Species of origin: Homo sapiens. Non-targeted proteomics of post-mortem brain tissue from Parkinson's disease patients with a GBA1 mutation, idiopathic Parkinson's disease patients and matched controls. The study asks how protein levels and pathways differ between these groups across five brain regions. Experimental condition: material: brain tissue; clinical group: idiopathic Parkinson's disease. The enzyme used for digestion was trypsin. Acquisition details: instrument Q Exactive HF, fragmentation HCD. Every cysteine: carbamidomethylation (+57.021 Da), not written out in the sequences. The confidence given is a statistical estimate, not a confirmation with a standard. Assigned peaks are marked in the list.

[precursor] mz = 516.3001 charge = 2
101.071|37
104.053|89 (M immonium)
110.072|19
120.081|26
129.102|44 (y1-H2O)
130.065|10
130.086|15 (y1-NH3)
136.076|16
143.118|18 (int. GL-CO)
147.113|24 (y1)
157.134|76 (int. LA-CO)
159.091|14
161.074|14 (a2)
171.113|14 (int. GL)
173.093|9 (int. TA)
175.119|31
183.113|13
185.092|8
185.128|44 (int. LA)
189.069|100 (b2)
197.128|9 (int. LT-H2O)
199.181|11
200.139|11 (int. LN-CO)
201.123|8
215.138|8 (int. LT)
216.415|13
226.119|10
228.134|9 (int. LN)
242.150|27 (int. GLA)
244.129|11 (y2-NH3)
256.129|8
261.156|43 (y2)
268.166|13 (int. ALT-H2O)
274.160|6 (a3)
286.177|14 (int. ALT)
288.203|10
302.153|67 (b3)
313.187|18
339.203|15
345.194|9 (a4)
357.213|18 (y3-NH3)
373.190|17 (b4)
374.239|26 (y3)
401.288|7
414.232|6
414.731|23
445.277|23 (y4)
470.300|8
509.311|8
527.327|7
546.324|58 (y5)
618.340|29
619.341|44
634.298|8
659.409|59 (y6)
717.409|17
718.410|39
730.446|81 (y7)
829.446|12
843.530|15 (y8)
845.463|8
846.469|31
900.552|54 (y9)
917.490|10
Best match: MGLALTALNK
How sure: 99%
Modifications: none | Theoretical neutral mass: 1030.5845 Da | Precursor mass error: +1.1 ppm | Intensity explained: 66% | Backbone bonds with an ion: 9 of 9 | Organism: Homo sapiens | Measured neutral mass: 1030.586 Da